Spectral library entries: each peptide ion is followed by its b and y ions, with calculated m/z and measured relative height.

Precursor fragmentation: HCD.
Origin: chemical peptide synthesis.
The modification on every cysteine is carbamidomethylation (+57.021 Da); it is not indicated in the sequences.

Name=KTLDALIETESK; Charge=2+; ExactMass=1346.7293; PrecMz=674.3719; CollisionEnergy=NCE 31
|M/Z|relative abundance|annotation|
|:---|:---|:---|
|147.113|187|y1|
|230.150|234|b2|
|234.145|765|y2|
|343.234|94|b3|
|363.187|109|y3|
|458.261|265|b4|
|464.235|515|y4|
|493.282|31|b9^2|
|529.298|125|b5|
|593.278|437|y5|
|642.382|265|b6|
|706.362|515|y6|
|755.466|219|b7|
|819.446|375|y7|
|884.509|156|b8|
|890.483|593|y8|
|985.556|78|b9|
|1005.510|655|y9|
|1114.599|187|b10|
|1118.594|937|y10|
|1201.631|234|b11|
|1219.642|999|y11|
$$$$

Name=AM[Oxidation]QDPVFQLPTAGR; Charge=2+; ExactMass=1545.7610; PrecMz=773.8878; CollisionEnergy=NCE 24
|M/Z|relative abundance|annotation|
|:---|:---|:---|
|175.119|30|y1|
|219.080|400|b2|
|232.140|130|y2|
|303.178|50|y3|
|347.138|140|b3|
|404.225|40|y4|
|462.165|589|b4|
|501.278|999|y5|
|543.309|150|y10^2|
|559.218|30|b5|
|600.822|10|y11^2|
|614.362|330|y6|
|658.286|190|b6|
|664.852|170|y12^2|
|738.369|50|y13^2|
|742.421|230|y7|
|805.355|120|b7|
|889.489|380|y8|
|933.413|110|b8|
|988.557|50|y9|
|1046.498|250|b9|
|1085.610|859|y10|
|1200.637|190|y11|
|1315.635|20|b12|
|1328.696|170|y12|
$$$$

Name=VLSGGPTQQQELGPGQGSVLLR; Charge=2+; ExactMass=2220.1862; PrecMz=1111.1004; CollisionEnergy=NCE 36
|M/Z|relative abundance|annotation|
|:---|:---|:---|
|175.119|290|y1|
|213.160|70|b2|
|288.203|120|y2|
|300.192|10|b3|
|357.213|10|b4|
|401.287|160|y3|
|414.235|30|b5|
|500.355|70|y4|
|587.388|70|y5|
|612.335|20|b7|
|644.409|280|y6|
|740.394|40|b8|
|772.468|70|y7|
|829.489|60|y8|
|868.452|20|b9|
|926.542|519|y9|
|983.563|999|y10|
|996.511|10|b10|
|1096.647|420|y11|
|1225.690|270|y12|
|1353.749|220|y13|
|1481.807|160|y14|
|1609.866|50|y15|
|1710.913|20|y16|
|1807.966|20|y17|
$$$$

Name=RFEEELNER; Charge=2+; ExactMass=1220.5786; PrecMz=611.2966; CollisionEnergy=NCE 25
|M/Z|relative abundance|annotation|
|:---|:---|:---|
|175.119|999|y1|
|304.162|40|y2|
|304.177|60|b2|
|418.204|40|y3|
|433.219|340|b3|
|524.241|60|b8^2|
|531.289|400|y4|
|562.262|420|b4|
|660.331|360|y5|
|691.305|500|b5|
|789.374|320|y6|
|804.389|280|b6|
|918.432|330|b7|
|1047.474|849|b8|
|1065.485|490|y8|
$$$$

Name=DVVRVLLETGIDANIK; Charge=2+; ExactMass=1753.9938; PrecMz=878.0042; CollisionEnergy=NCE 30
|M/Z|relative abundance|annotation|
|:---|:---|:---|
|147.113|666|y1|
|260.197|500|y2|
|374.240|333|y3|
|445.277|999|y4|
|560.304|333|y5|
|655.869|166|b12^2|
|682.425|500|b6|
|795.509|666|b7|
|804.951|500|b15^2|
|820.491|666|y15^2|
|831.457|333|y8|
|924.551|666|b8|
|1025.599|333|b9|
|1082.620|333|b10|
|1195.704|333|b11|
|1310.731|833|b12|
|1381.769|166|b13|
|1495.812|166|b14|
$$$$

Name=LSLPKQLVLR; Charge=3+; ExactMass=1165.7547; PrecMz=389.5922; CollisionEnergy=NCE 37
|M/Z|relative abundance|annotation|
|:---|:---|:---|
|175.119|430|y1|
|201.123|130|b2|
|288.203|180|y2|
|378.758|110|y6^2|
|387.271|220|y3|
|427.285|170|y7^2|
|500.355|430|y4|
|628.414|999|y5|
|667.414|10|b6|
|756.509|450|y6|
|853.562|450|y7|
$$$$

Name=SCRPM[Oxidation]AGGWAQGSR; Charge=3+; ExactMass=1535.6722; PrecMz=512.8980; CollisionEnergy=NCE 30
|M/Z|relative abundance|annotation|
|:---|:---|:---|
|175.119|50|y1|
|248.070|170|b2|
|319.172|30|y3|
|324.633|30|b5^2|
|404.171|40|b3|
|447.231|60|y4|
|518.268|110|y5|
|645.312|999|y12^2|
|648.259|20|b5|
|704.347|30|y6|
|761.369|30|y7|
|818.390|30|y8|
|833.339|30|b8|
|889.427|20|y9|
$$$$